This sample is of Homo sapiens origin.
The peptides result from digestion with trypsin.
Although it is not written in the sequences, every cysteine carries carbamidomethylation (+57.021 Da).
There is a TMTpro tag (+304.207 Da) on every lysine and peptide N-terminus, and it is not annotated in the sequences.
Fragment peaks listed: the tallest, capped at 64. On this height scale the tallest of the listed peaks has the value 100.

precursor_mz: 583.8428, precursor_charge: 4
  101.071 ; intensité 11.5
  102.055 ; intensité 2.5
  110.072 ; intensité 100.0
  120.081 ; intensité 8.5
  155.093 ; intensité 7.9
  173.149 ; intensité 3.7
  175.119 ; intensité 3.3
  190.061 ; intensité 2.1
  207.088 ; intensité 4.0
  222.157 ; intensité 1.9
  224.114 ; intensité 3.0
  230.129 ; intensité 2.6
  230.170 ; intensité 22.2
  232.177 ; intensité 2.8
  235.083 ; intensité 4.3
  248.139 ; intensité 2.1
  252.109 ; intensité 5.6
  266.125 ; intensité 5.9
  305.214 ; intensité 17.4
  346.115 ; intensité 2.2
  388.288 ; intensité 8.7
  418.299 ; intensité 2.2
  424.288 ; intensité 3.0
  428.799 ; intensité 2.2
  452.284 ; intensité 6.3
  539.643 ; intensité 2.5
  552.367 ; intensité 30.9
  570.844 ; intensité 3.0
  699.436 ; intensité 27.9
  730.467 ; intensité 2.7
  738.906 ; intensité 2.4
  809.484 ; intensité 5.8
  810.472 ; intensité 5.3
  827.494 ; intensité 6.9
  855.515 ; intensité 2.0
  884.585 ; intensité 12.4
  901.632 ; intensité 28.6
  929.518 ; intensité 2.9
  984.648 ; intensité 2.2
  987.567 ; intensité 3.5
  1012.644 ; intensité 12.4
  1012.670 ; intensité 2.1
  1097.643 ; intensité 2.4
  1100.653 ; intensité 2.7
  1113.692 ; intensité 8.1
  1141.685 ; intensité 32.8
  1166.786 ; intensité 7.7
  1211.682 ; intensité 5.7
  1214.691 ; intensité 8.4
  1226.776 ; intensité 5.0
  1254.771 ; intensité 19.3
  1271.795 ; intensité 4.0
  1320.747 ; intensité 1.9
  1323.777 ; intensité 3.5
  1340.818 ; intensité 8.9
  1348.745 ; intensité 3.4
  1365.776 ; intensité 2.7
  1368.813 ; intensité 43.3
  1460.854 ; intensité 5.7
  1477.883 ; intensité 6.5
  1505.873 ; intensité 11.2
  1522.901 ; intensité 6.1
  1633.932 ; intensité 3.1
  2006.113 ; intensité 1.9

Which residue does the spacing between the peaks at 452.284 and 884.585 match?
Between the peaks lies a gap of 432.301, matching lysine (K) with a TMTpro tag, for which the residue mass is 432.302.

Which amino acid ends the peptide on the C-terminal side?
Residue: lysine (K).

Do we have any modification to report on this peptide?
The answer is no.

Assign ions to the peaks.
552.367 (y(2)) | 699.436 (y(3)) | 827.494 (y(4)) | 452.284 (b(1)) | 884.585 (b(2)) | 1012.644 (b(3)) | 1141.685 (b(4)) | 1254.771 (b(5)) | 1368.813 (b(6)) | 1505.873 (b(7)) | 1633.932 (b(8)) | 809.484 (y(4)-H2O) | 810.472 (y(4)-NH3) | 424.288 (a(1)) | 984.648 (a(3)) | 1113.692 (a(4)) | 1226.776 (a(5)) | 1340.818 (a(6)) | 1477.883 (a(7)) | 224.114 (int NH-CO) | 252.109 (int NH) | 266.125 (int HQ) | 101.071 (Q immonium) | 102.055 (E immonium) | 110.072 (H immonium) | 120.081 (F immonium) | 305.214 (whole tag)

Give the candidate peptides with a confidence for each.
FKQELNHQFTK (0.99)

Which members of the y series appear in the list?
y2, y3 and y4.

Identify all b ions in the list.
b1, b2, b3, b4, b5, b6, b7 and b8.

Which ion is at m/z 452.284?
m/z 452.284 = b(1); the first residue (F), charge 1+.

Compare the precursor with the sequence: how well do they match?
The computed m/z is 583.8453; the error is therefore -4.3 ppm.